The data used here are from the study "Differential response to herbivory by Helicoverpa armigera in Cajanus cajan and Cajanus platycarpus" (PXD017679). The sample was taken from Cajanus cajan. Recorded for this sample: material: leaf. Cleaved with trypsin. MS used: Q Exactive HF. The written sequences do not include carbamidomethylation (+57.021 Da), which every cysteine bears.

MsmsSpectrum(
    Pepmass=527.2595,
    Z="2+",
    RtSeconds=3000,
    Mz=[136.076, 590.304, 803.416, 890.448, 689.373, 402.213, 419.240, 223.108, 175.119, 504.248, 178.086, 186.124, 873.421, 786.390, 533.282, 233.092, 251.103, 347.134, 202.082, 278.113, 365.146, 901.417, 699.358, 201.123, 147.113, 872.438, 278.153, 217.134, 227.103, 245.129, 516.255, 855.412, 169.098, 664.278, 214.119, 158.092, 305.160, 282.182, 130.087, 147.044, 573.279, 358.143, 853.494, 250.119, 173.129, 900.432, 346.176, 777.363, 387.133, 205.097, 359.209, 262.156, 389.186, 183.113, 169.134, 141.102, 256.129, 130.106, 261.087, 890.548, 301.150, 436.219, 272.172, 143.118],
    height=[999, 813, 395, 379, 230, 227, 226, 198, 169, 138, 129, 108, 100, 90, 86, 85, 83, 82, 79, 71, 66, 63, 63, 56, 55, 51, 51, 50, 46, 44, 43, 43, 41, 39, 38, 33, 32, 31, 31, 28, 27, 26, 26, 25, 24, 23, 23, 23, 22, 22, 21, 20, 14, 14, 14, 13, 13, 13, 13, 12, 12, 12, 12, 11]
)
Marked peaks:
175.119 y1 +R
419.240 y3 +PF
533.282 y4 +N
590.304 y5 +G
689.373 y6 +V
803.416 y7 +N
402.213 y7²⁺
890.448 y8 +S
251.103 b2 +YS
365.146 b3 +N
158.092 y1-NH3
305.160 y2-NH3
516.255 y4-NH3
573.279 y5-NH3
786.390 y7-NH3
872.438 y8-H2O
873.421 y8-NH3
233.092 b2-H2O
347.134 b3-H2O
223.108 a2
186.124 internal NV-CO
202.082 internal SN
214.119 internal NV
217.134 internal PF-CO
245.129 internal PF
301.150 internal SNV
136.076 immonium Y
Call: YSNVGNPFR (prob. 99%)
Modifications: none; Chemical formula: C47H68N14O14; Calculated mass: 1052.5039 Da; Precursor error: +0.5 ppm; Intensity explained: 79%; Backbone bonds with an ion: 7 of 8; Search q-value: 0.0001; Source protein: Uncharacterized protein (KK1_000920, A0A151SIW7); Residues: 87-95; Taxon: Cajanus cajan